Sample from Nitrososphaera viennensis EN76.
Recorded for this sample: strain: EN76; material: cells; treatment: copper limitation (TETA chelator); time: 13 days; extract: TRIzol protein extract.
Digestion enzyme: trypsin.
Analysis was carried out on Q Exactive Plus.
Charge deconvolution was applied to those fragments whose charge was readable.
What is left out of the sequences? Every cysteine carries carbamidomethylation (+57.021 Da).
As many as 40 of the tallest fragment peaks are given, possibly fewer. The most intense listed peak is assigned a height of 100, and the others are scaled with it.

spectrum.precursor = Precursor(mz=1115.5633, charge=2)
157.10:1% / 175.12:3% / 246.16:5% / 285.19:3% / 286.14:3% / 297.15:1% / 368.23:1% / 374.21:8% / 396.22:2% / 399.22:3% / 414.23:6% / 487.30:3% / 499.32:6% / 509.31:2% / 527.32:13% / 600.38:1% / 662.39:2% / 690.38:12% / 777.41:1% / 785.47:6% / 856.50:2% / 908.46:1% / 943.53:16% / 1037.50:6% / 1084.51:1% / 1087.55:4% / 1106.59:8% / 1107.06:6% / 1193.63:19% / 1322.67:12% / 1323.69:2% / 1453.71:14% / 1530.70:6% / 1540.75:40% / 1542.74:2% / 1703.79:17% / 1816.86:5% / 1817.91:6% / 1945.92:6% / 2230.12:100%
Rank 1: KGVELYSMESYSAGQLLQAR (99%)
Molecular formula: C97H156N26O32S
Mass error: +0.9 ppm
Bonds covered: 16 of 19
Protein: Putative Mg-chelatase subunit (NVIE_008220, A0A060HIB4)
Taxon: Nitrososphaera viennensis
Stretches of unproven order: K1-V3, G14-Q15
Marked peaks: GV internal (157.10); y1 (175.12); y2 (246.16); b3 (285.19); GVE internal (286.14); y3 (374.21); b4-H2O (396.22); GVEL internal (399.22); b4 (414.23); y4 (487.30); a5 (499.32); b5-H2O (509.31); b5 (527.32); y5 (600.38); a6 (662.39); b6 (690.38); b7 (777.41); y7 (785.47); y8 (856.50); b8 (908.46); y9 (943.53); b9 (1037.50); y10 (1106.59); parent-NH3 2+ (1107.06); y11 (1193.63); y12 (1322.67); y13 (1453.71); y14 (1540.75); y15 (1703.79); y17 (1945.92); parent (2230.12)